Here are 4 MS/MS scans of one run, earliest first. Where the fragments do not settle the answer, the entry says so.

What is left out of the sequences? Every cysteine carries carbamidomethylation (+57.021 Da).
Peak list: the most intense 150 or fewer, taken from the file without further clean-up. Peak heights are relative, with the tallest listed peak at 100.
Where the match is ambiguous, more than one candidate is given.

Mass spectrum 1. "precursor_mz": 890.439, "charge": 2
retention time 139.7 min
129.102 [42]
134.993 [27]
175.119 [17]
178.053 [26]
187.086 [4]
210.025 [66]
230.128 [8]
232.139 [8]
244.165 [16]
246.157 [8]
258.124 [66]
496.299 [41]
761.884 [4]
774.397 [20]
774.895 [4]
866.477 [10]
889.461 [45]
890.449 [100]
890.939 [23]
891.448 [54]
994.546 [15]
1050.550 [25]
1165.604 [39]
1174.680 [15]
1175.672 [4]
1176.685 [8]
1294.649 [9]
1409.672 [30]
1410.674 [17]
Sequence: AWLDEGNGAEAAVHLAR
Certainty: 0.99
Elemental formula: C77H118N24O25
Annotation: y1 (175.119), y2 (246.157), y4 (496.299), y8 (866.477), y10 (994.546), y12 (1165.604), y13 (1294.649), y14 (1409.672), y15(2+) (761.884), b2 (258.124), a2 (230.128), y14 M+1 (1410.674)

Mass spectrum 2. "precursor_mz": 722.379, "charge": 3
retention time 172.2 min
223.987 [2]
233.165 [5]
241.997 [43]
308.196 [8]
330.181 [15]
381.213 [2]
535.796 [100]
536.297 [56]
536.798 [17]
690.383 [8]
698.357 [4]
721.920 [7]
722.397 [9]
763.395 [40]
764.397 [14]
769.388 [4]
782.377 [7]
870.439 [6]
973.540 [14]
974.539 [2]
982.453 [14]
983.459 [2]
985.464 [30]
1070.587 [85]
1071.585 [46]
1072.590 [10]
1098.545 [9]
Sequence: EAPAAAGATGGAGIPPIPAVDFSK
Certainty: 0.60
Not ruled out: something else 0.40
Annotation: y3 (381.213), y7 (763.395), y9 (973.540), y10 (1070.587), y10(2+) (535.796), b13 (982.453), IPP internal (308.196), y10(2+) M+1 (536.297), y10(2+) M+2 (536.798), y7 M+1 (764.397), y9 M+1 (974.539), b13 M+1 (983.459), y10 M+1 (1071.585), y10 M+2 (1072.590)
Apparently also in the isolation window: LSFIDTAGYTMVK (2+, m/z 723.37): y6 (698.357), y7 (769.388), y8 (870.439), y9 (985.464), y10 (1098.545)

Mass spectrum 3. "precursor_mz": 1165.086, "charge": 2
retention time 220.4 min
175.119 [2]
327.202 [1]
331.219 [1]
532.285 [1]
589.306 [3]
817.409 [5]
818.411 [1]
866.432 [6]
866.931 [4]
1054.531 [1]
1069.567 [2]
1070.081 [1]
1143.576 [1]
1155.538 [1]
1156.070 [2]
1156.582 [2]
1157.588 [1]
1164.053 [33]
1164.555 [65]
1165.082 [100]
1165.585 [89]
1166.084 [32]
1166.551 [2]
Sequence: VVQVGDEVEVMVLDIDEERR
Certainty: 0.90
Elemental formula: C98H165N27O36S
Annotation: y1 (175.119), y2 (331.219), y4 (589.306), y6 (817.409), y14(2+) (866.432), b3 (327.202), b10 (1054.531), parent-H2O(2+) (1156.070), parent(2+) (1165.082), y6 M+1 (818.411), y14(2+) M+1 (866.931), parent(2+) M+1 (1165.585), parent(2+) M+2 (1166.084)

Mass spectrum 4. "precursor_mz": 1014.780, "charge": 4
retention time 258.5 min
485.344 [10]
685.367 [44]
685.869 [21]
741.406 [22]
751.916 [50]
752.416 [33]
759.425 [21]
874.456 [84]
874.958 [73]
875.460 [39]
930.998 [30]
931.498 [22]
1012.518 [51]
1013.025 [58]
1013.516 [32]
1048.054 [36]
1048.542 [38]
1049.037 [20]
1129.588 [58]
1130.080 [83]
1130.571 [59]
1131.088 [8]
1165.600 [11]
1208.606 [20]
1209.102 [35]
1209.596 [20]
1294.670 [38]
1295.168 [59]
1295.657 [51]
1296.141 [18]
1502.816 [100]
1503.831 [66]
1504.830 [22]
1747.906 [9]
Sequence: TGVSLSTLGPGATNLVTASAYAYLGGMPMMMITGQKPIKK
Certainty: 0.90
Elemental formula: C179H299N45O53S4
Annotation: y4 (485.344), y13 (1502.816), y13(2+) (751.916), y16 (1747.906), y16(2+) (874.456), y17(2+) (930.998), y19(2+) (1048.054), y20(2+) (1129.588), y22(2+) (1208.606), y30(3+) (1048.542), b8 (759.425), b8-H2O (741.406), y13(2+) M+1 (752.416), y16(2+) M+1 (874.958), y16(2+) M+2 (875.460), y17(2+) M+1 (931.498), y20(2+) M+1 (1130.080), y22(2+) M+1 (1209.102), y22(2+) M+2 (1209.596), y13 M+1 (1503.831), y13 M+2 (1504.830)

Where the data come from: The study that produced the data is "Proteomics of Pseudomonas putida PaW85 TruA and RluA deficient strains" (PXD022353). Sample organism: Pseudomonas putida KT2440. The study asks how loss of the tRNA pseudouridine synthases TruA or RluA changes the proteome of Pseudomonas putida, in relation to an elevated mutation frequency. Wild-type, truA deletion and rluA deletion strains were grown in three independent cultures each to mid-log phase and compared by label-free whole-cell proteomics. Cells grown in M9 glucose + casamino acids to mid-log (OD580 ~1.0); whole-cell proteome trypsin digested; label-free LC-MS/MS on Agilent 1200 nanoLC with LTQ Orbitrap XL; MaxQuant/Perseus quantification. Sample details: strain: PaW85 (KT2440 isogenic); material: whole cells; genotype: wild type; medium: M9 glucose + casamino acids; time: mid-log phase. Digest: trypsin. Tandem mass spectra were obtained on LTQ Orbitrap XL.